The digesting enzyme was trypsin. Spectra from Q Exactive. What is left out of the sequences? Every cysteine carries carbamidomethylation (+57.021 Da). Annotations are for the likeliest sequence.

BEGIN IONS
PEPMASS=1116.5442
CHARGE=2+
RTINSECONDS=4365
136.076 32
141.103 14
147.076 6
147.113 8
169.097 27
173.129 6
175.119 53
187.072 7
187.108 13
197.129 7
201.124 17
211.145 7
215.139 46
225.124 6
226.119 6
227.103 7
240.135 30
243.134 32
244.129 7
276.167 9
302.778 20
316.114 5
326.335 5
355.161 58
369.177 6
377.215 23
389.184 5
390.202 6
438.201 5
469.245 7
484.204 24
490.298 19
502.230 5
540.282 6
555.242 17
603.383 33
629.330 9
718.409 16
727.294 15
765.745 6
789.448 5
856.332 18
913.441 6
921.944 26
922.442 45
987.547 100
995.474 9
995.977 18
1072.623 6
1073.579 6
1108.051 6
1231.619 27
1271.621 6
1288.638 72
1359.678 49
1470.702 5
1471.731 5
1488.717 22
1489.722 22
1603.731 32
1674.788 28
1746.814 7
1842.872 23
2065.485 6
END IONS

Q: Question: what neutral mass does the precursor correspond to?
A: That works out to 2231.074 Da: (m/z − 1.00728) × 2.

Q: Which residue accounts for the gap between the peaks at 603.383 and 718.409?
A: The observed gap, 115.026, agrees with the residue mass of aspartate (D), 115.027.

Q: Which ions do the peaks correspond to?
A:
175.119	y1
276.167	y2
377.215	y3
490.298	y4
603.383	y5
718.409	y6
789.448	y7
987.547	y9
1231.619	y11
1288.638	y12
1359.678	y13
1488.717	y14
1674.788	y16
1842.872	y18
921.944	y18++
995.474	y19++
243.134	b2
390.202	b3
629.330	b6
1271.621	y12-NH3
1470.702	y14-H2O
225.124	b2-H2O
469.245	b4-H2O
540.282	b5-H2O
215.139	a2
141.103	internal-PA-CO
169.097	internal-PA
187.072	internal-AD
227.103	internal-EP
240.135	internal-PAA
316.114	internal-ADE
355.161	internal-PAAD
484.204	internal-PAADE
555.242	internal-PAADEA
922.442	y18++ isotope
995.977	y19++ isotope
1489.722	y14 isotope

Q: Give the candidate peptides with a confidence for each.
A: EIFPAADEAGDEPTADLLTTR
Posterior probability: 0.99

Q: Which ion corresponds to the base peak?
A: The ion at m/z 987.547 is y9, corresponding to the last 9 residues (PTADLLTTR), charge 1+.

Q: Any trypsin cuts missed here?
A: None were missed.

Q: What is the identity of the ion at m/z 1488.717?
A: Ion: y14. m/z: 1488.717. Corresponds to the last 14 residues (EAGDEPTADLLTTR), charge 1+.